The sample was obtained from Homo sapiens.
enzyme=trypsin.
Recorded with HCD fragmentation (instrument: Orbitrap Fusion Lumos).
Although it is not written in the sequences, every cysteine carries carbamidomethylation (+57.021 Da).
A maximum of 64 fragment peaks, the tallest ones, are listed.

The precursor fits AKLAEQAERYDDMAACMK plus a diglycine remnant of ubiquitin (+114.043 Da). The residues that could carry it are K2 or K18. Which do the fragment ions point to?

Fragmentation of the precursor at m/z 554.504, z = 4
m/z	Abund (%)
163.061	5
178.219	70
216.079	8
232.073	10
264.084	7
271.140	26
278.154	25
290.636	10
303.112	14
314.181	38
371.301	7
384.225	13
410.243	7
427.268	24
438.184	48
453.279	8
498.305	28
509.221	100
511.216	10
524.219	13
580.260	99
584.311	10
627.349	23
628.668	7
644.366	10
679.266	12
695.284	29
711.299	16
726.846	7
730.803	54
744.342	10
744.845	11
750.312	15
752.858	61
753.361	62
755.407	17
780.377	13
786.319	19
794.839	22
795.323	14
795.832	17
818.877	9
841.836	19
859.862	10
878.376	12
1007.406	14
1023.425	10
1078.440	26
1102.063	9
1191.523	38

K2 accounts for y4 at 509.221, y5 at 580.260 and b12^2+ at 752.858, which K18 cannot do. The site of modification is K2; the peptide is AK(+114.04)LAEQAERYDDMAACMK.

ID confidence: confident, 99%
Annotation: {"y2": 278.154, "y3": 438.184, "y4": 509.221, "y5": 580.260, "y5^2+": 290.636, "y6": 711.299, "y11^2+": 695.284, "y12^2+": 730.803, "y13^2+": 794.839, "b2": 314.181, "b3": 427.268, "b4": 498.305, "b5": 627.349, "b6": 755.407, "b12^2+": 752.858, "y13-NH3^2+": 786.319, "b3-NH3": 410.243, "b12-NH3^2+": 744.342, "int AAC": 303.112, "b12-NH3^2+ M+1": 744.845, "b12^2+ M+1": 753.361}